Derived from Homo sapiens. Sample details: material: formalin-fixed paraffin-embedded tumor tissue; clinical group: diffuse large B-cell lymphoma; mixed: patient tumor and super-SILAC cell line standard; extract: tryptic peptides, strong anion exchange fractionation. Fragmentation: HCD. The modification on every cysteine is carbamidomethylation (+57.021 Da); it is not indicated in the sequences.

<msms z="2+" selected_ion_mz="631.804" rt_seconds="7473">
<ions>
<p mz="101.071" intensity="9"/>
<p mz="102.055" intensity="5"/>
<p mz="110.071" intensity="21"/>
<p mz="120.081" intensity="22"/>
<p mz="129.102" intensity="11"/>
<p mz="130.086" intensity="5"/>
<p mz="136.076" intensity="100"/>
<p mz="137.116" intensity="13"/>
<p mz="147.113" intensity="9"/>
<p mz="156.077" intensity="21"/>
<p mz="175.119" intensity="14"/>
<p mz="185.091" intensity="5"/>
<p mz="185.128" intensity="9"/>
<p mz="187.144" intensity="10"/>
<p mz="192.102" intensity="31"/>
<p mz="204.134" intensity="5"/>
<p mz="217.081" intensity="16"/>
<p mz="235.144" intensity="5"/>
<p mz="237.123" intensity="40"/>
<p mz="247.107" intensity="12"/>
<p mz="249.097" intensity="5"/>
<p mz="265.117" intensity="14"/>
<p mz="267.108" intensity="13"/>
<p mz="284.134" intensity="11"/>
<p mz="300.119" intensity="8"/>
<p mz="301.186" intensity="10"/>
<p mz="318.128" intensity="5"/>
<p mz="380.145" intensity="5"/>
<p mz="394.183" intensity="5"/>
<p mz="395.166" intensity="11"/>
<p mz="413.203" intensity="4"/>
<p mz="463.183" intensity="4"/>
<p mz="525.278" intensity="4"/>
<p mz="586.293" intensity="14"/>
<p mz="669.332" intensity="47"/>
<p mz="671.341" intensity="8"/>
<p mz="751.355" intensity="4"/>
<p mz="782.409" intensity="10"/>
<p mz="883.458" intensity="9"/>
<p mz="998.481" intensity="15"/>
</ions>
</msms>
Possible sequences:
  YTDTLGSIQQH 99%
Mods: none
Theoretical neutral mass: 1261.5939 Da
Cleavages seen: 7 of 10
Source protein: Proto-oncogene vav (VAV1, P15498)
Organism: Homo sapiens
What each peak is: 101.071 immonium Q; 110.071 immonium H; 136.076 immonium Y; 156.077 y1; 217.081 TD internal; 237.123 a2; 247.107 b2-H2O; 265.117 b2; 267.108 y2-NH3; 284.134 y2; 300.119 TDT-H2O internal; 318.128 TDT internal; 380.145 b3; 394.183 y3-H2O; 395.166 y3-NH3; 463.183 b4-H2O; 525.278 y4; 669.332 y6; 782.409 y7; 883.458 y8; 998.481 y9